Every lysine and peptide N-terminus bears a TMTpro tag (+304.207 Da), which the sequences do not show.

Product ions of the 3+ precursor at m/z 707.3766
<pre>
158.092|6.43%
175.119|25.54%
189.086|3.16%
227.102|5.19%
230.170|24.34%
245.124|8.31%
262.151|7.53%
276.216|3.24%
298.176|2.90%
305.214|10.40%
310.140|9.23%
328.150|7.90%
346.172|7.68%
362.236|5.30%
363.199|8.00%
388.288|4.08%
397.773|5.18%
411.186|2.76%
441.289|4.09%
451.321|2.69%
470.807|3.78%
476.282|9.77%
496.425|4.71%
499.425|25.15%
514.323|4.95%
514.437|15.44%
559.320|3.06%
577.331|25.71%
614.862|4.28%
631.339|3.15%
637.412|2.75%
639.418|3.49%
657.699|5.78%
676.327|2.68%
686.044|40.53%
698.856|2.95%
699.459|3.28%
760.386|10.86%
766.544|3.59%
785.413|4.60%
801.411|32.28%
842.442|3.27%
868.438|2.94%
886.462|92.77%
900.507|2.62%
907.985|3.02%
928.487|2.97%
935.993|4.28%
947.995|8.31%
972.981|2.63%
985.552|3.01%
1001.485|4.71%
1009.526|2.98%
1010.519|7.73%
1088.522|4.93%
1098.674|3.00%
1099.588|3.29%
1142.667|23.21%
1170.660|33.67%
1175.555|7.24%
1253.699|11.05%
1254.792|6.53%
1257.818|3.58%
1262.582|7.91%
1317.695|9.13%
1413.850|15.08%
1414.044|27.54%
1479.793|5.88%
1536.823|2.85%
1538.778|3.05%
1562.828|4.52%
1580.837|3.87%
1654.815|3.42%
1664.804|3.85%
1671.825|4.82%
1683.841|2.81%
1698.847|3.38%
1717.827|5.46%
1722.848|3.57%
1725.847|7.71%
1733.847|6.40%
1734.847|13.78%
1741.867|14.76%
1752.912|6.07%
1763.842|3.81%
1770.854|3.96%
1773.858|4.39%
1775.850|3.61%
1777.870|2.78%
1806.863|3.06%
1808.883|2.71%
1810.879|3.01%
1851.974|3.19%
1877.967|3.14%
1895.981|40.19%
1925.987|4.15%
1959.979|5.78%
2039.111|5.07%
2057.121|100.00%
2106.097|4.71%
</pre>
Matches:
* GKSSSDM(ox)PETITSR, near certain
Chemical formula: C75[13C]14H152N20[15N]4O32S
Calculated mass: 2119.1076 Da
Matched intensity: 41%
Backbone bonds with an ion: 10 of 13
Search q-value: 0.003
Explained peaks: y8-CH4SO 886.462, p-CH4SO^3 686.044, b6 1170.660, y5 577.331, y1 175.119, a6 1142.667, y13-NH3 1741.867, b7-CH4SO 1253.699, tag ion 305.214, y4 476.282, b7 1317.695, y2-NH3 245.124, y3 363.199, y12-CH4SO 1262.582, y3-NH3 346.172, y2 262.151, y11-CH4SO 1175.555, y1-NH3 158.092, b9-CH4SO 1479.793, b1 362.236, b2^2 397.773, y10-CH4SO 1088.522, y9-CH4SO 1001.485, y7-H2O 785.413, b3^2 441.289, b10-CH4SO 1580.837, a2 766.544, y5-H2O 559.320

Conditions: In terms of species, the sample is from Mus musculus. Sample details: strain: C57BL/6J; genotype: wild type; mixed in run: ages 6, 15, 24 and 30 months. enzyme=trypsin. The peptides were measured on Orbitrap Fusion Lumos.